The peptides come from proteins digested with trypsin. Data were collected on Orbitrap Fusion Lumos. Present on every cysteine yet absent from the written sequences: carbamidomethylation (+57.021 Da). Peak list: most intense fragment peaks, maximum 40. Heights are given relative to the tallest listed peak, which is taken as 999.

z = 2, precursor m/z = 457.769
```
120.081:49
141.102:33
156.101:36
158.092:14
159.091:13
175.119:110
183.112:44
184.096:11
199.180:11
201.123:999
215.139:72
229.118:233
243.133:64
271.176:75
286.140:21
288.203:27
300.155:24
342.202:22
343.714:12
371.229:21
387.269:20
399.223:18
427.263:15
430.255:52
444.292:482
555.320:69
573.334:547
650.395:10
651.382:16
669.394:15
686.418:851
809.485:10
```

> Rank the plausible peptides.
#1 DILEGVLR, very strong, 99%

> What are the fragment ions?
158.09 is y1-NH3 | 175.12 is y1 | 201.12 is a2 | 215.14 is int. LE-CO | 229.12 is b2 | 243.13 is int. LE | 271.18 is y2-NH3 | 286.14 is int. EGV | 288.20 is y2 | 300.16 is int. LEG | 342.20 is b3 | 343.71 is y6^2 | 387.27 is y3 | 399.22 is int. LEGV | 427.26 is y4-NH3 | 444.29 is y4 | 555.32 is y5-H2O | 573.33 is y5 | 669.39 is y6-NH3 | 686.42 is y6

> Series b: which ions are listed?
b2 and b3.

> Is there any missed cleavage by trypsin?
None were missed.